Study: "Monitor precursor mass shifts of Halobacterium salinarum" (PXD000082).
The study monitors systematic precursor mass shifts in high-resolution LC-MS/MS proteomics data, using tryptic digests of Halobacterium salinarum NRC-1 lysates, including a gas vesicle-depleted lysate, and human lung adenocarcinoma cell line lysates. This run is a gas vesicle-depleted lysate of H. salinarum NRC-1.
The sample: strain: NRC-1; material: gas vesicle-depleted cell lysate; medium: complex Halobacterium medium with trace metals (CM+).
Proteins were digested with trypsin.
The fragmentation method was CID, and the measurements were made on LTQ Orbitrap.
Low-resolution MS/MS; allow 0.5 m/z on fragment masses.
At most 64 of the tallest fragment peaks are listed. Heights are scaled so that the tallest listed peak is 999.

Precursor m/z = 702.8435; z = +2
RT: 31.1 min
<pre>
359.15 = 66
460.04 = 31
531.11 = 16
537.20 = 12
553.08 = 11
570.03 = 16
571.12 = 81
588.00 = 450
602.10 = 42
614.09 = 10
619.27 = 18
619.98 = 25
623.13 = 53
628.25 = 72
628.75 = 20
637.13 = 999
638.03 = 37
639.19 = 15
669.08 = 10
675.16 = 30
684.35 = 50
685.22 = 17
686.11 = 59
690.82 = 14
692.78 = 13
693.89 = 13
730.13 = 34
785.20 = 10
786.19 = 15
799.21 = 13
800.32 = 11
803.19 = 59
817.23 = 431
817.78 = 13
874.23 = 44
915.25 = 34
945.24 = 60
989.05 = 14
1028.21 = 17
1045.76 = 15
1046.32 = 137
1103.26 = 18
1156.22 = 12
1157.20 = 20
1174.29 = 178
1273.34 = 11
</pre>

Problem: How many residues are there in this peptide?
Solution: The peptide is 14 residues long.

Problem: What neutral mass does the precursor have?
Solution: The calculation (m/z − 1.00728) × 2 returns 1403.672 Da.

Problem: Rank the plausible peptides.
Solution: NMITGASQADNAVL - 99%

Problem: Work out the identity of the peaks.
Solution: 531.11 = y(5), 602.10 = y(6), 730.13 = y(7), 817.23 = y(8), 945.24 = y(10), 1046.32 = y(11), 359.15 = b(3), 460.04 = b(4), 588.00 = b(6), 675.16 = b(7), 803.19 = b(8), 874.23 = b(9), 1103.26 = b(11), 1174.29 = b(12), 571.12 = b(6)-NH3

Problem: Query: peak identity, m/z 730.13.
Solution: The ion observed at m/z 730.13 is y(7). It represents the last 7 residues (QADNAVL), charge 1+.